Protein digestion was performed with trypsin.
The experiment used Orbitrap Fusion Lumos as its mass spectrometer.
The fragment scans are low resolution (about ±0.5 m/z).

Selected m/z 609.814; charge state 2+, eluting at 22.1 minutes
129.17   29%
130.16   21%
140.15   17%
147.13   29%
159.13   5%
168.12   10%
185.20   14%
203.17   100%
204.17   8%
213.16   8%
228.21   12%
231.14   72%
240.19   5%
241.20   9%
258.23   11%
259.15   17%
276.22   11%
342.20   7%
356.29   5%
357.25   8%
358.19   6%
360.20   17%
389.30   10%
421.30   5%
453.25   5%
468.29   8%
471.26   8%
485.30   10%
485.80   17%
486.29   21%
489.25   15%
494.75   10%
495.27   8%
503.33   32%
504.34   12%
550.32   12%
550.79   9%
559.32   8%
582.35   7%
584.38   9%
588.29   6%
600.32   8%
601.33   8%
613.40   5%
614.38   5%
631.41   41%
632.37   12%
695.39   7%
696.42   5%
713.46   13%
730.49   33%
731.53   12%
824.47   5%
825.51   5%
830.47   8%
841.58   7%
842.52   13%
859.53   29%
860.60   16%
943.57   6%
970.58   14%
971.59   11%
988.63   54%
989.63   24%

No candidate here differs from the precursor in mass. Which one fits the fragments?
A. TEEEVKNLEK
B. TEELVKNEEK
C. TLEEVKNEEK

A (TEEEVKNLEK). Count the b and y ions that match: 17 for A, 9 for B and 4 for C.

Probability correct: 99%
Fragment annotation: 129.17 [y1-H2O], 147.13 [y1], 203.17 [a2], 213.16 [b2-H2O], 231.14 [b2], 258.23 [y2-H2O], 259.15 [y2-NH3], 276.22 [y2], 342.20 [b3-H2O], 360.20 [b3], 389.30 [y3], 421.30 [y7-H2O++], 471.26 [b4-H2O], 485.30 [y4-H2O], 486.29 [y4-NH3], 489.25 [b4], 494.75 [y8++], 503.33 [y4], 504.34 [y4 isotope], 559.32 [y9++], 588.29 [b5], 613.40 [y5-H2O], 631.41 [y5], 632.37 [y5 isotope], 713.46 [y6-NH3], 730.49 [y6], 731.53 [y6 isotope], 830.47 [b7], 841.58 [y7-H2O], 842.52 [y7-NH3], 859.53 [y7], 860.60 [y7 isotope], 943.57 [b8], 970.58 [y8-H2O], 988.63 [y8], 989.63 [y8 isotope]